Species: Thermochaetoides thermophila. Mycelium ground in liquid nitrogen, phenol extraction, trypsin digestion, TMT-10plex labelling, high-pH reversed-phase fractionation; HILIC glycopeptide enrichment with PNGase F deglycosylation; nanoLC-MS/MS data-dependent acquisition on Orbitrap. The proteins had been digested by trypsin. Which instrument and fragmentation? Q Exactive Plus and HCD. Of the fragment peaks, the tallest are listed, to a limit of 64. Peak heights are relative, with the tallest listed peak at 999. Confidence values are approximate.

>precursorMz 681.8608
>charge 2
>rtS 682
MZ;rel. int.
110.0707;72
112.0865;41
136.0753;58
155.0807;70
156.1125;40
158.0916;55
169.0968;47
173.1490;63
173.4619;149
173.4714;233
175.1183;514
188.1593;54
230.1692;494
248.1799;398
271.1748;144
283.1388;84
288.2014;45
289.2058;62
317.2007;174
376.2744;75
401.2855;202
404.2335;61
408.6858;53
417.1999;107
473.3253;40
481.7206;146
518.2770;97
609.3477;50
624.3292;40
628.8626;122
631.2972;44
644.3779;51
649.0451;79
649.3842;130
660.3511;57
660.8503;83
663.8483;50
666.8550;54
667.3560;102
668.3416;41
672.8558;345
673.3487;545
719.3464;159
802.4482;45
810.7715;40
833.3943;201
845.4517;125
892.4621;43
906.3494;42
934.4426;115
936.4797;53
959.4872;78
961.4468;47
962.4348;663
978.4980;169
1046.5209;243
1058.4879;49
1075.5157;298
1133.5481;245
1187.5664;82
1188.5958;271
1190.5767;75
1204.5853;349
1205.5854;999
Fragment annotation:
* 112.0865 = immonium R-NH3
* 158.0916 = y(1)-NH3
* 175.1183 = y(1)
* 230.1692 = cleaved tag
* 271.1748 = y(2)-NH3
* 288.2014 = y(2)
* 289.2058 = a(1)
* 317.2007 = b(1)
* 401.2855 = y(3)
* 404.2335 = b(2)
* 518.2770 = b(3)
* 644.3779 = y(5)
* 672.8558 = precursor-H2O++
* 673.3487 = precursor-NH3++
* 719.3464 = b(5)
* 833.3943 = b(6)
* 845.4517 = y(7)
* 934.4426 = a(7)
* 959.4872 = y(8)
* 962.4348 = b(7)
* 1046.5209 = y(9)
* 1058.4879 = b(8)-NH3
* 1075.5157 = b(8)
* 1188.5958 = b(9)
Best hit: [+229.1629]-SSNSNNEILR
How sure: very high
Theoretical neutral mass: 1361.7102 Da
Error: -2.3 ppm
Explained intensity: 52%
Bond coverage: 8 of 9
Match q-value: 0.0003
Protein's organism: Chaetomium thermophilum
Measured neutral mass: 1361.707 Da